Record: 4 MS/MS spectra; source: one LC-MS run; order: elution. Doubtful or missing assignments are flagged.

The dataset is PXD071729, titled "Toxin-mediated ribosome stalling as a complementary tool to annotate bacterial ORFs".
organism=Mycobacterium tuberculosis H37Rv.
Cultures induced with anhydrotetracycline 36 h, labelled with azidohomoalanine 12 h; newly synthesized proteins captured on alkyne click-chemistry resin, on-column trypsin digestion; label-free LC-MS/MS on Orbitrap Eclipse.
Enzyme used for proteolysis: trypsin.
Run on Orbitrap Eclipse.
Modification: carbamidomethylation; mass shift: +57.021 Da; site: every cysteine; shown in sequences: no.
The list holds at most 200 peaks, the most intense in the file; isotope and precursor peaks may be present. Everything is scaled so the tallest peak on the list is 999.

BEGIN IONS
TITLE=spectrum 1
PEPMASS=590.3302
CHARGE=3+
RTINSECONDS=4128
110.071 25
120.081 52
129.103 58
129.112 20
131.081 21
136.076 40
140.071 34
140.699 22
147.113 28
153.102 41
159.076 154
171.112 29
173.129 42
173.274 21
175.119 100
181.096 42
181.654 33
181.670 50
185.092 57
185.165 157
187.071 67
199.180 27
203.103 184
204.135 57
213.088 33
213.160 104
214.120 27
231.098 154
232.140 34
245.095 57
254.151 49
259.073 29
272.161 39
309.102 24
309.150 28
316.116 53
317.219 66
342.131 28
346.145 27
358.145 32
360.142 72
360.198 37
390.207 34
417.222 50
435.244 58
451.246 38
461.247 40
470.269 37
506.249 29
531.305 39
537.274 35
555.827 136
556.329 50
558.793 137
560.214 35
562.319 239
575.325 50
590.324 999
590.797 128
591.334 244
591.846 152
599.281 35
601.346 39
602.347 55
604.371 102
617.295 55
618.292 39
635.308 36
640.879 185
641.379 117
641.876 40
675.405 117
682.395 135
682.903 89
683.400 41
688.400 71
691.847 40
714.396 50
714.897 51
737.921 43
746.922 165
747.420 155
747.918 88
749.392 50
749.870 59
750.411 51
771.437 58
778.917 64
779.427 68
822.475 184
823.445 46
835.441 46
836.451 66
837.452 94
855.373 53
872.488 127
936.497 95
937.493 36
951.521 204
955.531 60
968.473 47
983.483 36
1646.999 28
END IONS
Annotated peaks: immonium R 129.112 | y1 175.119 | a2 185.165 | b2 213.160 | y4 470.269 | y10++ 555.827 | y10++ M+1 556.329 | y12++ 640.879 | y12++ M+1 641.379 | y12++ M+2 641.876 | y13-CH4SO++ 682.395 | y13-CH4SO++ M+1 682.903 | y13-CH4SO++ M+2 683.400 | y13++ 714.396 | y13++ M+1 714.897 | y14-CH4SO++ 746.922 | y14-CH4SO++ M+1 747.420 | y14-CH4SO++ M+2 747.918 | y14++ 778.917
Ranking:
1. VLEM[+15.9949]VASIQGVRPPTR	probable
Mods: oxidation on M4
Mass error: +1.3 ppm
Intensity explained: 22%
Cleavages seen: 6 of 15
Organism: Mycobacterium tuberculosis
Apparently also in the isolation window: TEEFASTVLGK, 2+, precursor 591.31. Ions: y1 147.113 | y2 204.135 | b2 231.098 | y3 317.219 | b3 360.142 | y6 604.371 | y7 675.405 | y8 822.475 | y9 951.521

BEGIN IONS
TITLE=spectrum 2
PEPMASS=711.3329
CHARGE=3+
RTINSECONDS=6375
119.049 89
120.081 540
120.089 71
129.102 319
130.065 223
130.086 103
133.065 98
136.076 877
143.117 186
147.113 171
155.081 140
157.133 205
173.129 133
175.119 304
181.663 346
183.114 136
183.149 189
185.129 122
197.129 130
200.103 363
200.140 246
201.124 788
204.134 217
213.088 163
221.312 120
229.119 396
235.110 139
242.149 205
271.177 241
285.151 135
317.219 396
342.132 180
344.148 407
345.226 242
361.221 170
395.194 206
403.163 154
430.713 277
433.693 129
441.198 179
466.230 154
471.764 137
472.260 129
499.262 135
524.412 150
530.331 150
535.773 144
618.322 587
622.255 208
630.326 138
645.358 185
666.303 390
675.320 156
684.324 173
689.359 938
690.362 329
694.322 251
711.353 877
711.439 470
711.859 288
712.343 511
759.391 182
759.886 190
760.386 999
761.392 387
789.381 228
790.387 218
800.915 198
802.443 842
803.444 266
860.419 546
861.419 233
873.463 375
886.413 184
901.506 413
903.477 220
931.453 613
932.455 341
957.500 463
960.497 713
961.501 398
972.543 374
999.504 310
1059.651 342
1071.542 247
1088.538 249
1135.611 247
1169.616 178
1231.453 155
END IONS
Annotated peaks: immonium F 120.081 | immonium Y 136.076 | y1 175.119 | a2 201.124 | b2 229.119 | b3 344.148 | y3 361.221 | y5 618.322 | b5 622.255 | y6 689.359 | y6 M+1 690.362 | y7 802.443 | y7 M+1 803.444 | y16-NH3++ 886.413 | y8 901.506 | y9 972.543 | y10 1135.611
Ranking:
1. DLDFMGSCAYAVLAQESVR	confident
Mods: only the fixed ones
Mass error: +2.6 ppm
Intensity explained: 30%
Cleavages seen: 11 of 18
Organism: Mycobacterium tuberculosis

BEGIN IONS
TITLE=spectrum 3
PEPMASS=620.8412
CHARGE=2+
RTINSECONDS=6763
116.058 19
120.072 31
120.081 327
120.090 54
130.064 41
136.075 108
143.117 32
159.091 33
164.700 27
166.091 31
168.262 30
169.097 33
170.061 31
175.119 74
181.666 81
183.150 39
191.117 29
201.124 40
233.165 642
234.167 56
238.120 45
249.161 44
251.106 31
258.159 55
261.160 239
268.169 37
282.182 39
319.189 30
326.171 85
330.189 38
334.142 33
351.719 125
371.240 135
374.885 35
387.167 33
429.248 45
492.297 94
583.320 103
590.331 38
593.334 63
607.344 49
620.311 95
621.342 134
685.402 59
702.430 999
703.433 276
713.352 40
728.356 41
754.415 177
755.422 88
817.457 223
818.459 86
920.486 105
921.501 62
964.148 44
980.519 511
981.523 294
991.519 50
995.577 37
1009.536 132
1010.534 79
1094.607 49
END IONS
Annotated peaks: immonium F 120.081 | immonium Y 136.075 | y1 175.119 | a2 233.165 | a2 M+1 234.167 | b2 261.160 | internal DPL 326.171 | y6++ 351.719 | y4 492.297 | y6-NH3 685.402 | y6 702.430 | y6 M+1 703.433 | y7 817.457 | y7 M+1 818.459 | y8 980.519 | y8 M+1 981.523
Ranking:
1. FLYDPLGFLR	confident
Mods: none
Mass error: +2.1 ppm
Intensity explained: 62%
Cleavages seen: 5 of 9
Organism: Mycobacterium tuberculosis

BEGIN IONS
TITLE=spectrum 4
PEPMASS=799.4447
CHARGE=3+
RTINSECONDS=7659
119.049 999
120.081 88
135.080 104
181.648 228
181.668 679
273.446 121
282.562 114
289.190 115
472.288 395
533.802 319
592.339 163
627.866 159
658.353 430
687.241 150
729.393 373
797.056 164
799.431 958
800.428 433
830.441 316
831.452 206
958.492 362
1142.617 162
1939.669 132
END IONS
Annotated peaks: y4 472.288 | y6 658.353 | y7 729.393 | y8 830.441 | y9 958.492 | y11 1142.617
Ranking:
1. VAGSSAGAIVASLVAALQTAGEPVTR	possible